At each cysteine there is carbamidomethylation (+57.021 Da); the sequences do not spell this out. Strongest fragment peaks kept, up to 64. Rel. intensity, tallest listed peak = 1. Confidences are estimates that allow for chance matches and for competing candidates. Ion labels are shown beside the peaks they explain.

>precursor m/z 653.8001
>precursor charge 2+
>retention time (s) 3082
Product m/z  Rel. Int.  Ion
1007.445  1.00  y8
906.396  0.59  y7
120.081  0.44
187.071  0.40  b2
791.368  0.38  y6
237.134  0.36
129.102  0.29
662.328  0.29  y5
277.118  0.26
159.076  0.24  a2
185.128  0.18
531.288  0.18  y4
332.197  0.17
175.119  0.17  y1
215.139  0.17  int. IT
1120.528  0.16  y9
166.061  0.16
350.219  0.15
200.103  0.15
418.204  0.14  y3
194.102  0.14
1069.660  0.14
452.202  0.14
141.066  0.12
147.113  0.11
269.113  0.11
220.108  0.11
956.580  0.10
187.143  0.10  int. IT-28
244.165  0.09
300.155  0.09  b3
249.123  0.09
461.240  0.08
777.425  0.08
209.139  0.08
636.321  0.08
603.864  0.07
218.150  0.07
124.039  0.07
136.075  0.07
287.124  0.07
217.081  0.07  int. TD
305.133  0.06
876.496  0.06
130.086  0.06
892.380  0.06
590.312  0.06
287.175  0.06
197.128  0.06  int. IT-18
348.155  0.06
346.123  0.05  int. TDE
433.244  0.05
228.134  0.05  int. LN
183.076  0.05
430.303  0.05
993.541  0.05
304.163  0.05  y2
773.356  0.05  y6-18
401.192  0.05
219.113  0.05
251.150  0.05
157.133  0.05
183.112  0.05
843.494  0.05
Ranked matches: {"GEITDEMLNER": "99%"}
PTMs: none | Chemical formula: C52H87N15O22S | Precursor error: -1.1 ppm | Intensity explained: 46% | Backbone bonds with an ion: 9 of 10 | Organism: Fervidobacterium pennivorans | Observed mass: 1305.586 Da | Residues whose order the peaks leave open: G1-E2

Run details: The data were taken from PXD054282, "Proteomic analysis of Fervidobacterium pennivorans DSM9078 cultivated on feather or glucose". Sample organism: Fervidobacterium pennivorans DSM 9078. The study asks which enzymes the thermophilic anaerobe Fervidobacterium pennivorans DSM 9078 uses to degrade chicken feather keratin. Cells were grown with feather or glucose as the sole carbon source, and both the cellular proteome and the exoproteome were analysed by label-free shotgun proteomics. Experimental condition: strain: DSM 9078; genome: CP003260. The proteins had been digested by trypsin. Measurements were performed with Orbitrap Exploris 480 as the instrument.